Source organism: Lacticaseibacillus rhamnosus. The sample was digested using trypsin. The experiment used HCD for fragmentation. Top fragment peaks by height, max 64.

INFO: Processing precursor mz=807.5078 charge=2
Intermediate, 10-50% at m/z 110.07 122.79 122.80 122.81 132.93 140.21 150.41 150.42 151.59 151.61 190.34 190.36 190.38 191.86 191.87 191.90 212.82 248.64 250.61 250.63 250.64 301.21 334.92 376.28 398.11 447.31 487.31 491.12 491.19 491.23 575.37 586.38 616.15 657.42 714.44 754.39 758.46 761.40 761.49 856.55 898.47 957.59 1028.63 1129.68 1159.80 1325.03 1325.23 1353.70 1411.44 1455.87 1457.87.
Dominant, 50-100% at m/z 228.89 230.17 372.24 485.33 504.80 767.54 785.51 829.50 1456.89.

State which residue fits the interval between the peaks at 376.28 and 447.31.
Gap: 71.03 | Match: alanine (A) | Residue mass: 71.04

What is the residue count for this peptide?
Peptide length = 12 residues.

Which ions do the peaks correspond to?
376.28 y1 +K[TMT6plex]
447.31 y2 +A
575.37 y3 +Q
785.51 y5 +PL
856.55 y6 +A
957.59 y7 +T
1028.63 y8 +A
1129.68 y9 +T
301.21 b1 +[TMT6plex]-A
372.24 b2 +A
485.33 b3 +L
586.38 b4 +T
657.42 b5 +A
758.46 b6 +T
829.50 b7 +A
230.17 tag ion

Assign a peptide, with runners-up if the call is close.
[TMT6plex]-AALTATAPLQAK[TMT6plex] [secure, 99%]

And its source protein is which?
Probable succinyl-diaminopimelate desuccinylase (HWN39_06095, A0A7Y7QFC3), residues 223 to 234 (shared; other genes: 4).

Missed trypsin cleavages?
No, none.

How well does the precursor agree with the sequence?
Calculation gives m/z 807.5032, hence an error of +5.7 ppm.

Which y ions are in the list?
y1, y2, y3, y5, y6, y7, y8 and y9.